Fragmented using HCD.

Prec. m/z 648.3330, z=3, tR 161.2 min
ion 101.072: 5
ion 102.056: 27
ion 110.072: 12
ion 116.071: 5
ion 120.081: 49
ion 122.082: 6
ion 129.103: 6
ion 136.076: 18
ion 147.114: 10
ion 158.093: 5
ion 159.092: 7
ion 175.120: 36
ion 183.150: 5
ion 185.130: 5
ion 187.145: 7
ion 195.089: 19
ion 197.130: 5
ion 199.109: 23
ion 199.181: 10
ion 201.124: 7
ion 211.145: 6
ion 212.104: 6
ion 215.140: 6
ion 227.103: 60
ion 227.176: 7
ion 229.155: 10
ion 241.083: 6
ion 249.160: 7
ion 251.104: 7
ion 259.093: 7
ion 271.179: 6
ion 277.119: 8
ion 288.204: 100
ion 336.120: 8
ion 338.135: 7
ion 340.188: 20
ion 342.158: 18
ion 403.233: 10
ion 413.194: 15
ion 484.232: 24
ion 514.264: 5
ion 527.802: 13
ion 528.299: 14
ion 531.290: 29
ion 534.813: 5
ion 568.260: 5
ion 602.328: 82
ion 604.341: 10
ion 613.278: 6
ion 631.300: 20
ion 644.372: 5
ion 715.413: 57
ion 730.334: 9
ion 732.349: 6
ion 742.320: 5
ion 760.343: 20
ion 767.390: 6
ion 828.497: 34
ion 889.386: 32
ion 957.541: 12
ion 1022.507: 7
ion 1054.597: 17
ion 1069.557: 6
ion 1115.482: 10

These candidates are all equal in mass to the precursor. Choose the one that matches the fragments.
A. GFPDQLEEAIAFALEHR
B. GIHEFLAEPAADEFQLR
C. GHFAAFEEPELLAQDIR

C fits best. Matched fragment ions of the b and y series: 1 for A, 2 for B and 18 for C.

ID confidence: high
Identified fragments: Imm-Q (101.07); Imm-E (102.06); Imm-H (110.07); Imm-F (120.08); y1-NH3 (158.09); y1 (175.12); int. LA (185.13); b2 (195.09); int. EP-CO (199.11); int. LL-CO (199.18); int. EP (227.10); int. LL (227.18); int. EE-H2O (241.08); int. EE (259.09); y2-NH3 (271.18); int. FE (277.12); y2 (288.20); int. PEL (340.19); b3 (342.16); y3 (403.23); b4 (413.19); b5 (484.23); y4-NH3 (514.26); y9++ (527.80); y9++ iso1 (528.30); y4 (531.29); y5 (602.33); b6 (631.30); y6 (715.41); a7 (732.35); b7 (760.34); y7 (828.50); b8 (889.39); y8 (957.54); y9 (1054.60); b10 (1115.48)